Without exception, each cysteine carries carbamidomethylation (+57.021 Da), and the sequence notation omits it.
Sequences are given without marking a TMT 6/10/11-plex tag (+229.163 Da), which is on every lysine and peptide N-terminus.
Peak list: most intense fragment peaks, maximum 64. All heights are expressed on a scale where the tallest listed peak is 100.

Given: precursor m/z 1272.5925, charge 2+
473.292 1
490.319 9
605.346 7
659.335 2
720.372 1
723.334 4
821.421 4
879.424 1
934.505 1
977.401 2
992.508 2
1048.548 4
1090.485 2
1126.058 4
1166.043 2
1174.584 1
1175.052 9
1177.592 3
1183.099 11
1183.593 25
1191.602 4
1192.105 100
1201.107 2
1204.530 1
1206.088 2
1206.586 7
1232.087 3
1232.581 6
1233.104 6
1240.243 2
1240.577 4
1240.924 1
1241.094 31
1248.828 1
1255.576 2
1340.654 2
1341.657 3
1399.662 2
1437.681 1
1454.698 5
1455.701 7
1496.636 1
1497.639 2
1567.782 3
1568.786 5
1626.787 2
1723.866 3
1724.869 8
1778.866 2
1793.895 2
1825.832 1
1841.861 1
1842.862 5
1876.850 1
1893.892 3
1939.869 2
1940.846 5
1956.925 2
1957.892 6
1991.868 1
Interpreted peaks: [(490.319, "y2 +NK"), (605.346, "y3 +D"), (720.372, "y4 +D"), (821.421, "y5 +T"), (934.505, "y6 +I"), (1048.548, "y7 +N"), (1177.592, "y8 +E"), (1340.654, "y9 +Y"), (1454.698, "y10 +N"), (1567.782, "y11 +I"), (1723.866, "y13 +GV"), (977.401, "b6"), (1090.485, "b7 +I"), (1204.530, "b8 +N"), (1496.636, "b10 +YE"), (473.292, "y2-17"), (1437.681, "y10-17"), (723.334, "b4-98"), (879.424, "b6-98"), (992.508, "b7-98"), (1841.861, "b14-98"), (1341.657, "y9+i"), (1455.701, "y10+i"), (1497.639, "b10+i"), (1568.786, "y11+i")]
Match: NM(+15.99)YS(+79.97)GVINYENITDDNK
Est. probability: 99%
Modifications: oxidation on M2 and phosphorylation on S4
Precursor error: +1.9 ppm
Bond coverage: 11 of 16
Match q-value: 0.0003
Neutral mass: 2543.170 Da
Order not shown by the fragments: N1-S4, G5-V6, N16-K17

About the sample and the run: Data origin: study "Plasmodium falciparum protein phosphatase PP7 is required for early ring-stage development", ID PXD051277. The specimen is from Plasmodium falciparum 3D7. The sample: strain: 3D7 DiCre PP7-HA:loxP; material: schizonts (saponin-lysed parasite pellet); medium: RPMI 1640 with Albumax II in human erythrocytes; extract: SMOAC phosphopeptide enrichment, basic reversed-phase fractionation; tmt channels: vehicle (DMSO) vs rapamycin-induced PP7 disruption, 5 each; fraction: fraction 4. Protein digestion was performed with trypsin. Instrument: Orbitrap Eclipse (fragmentation by CID).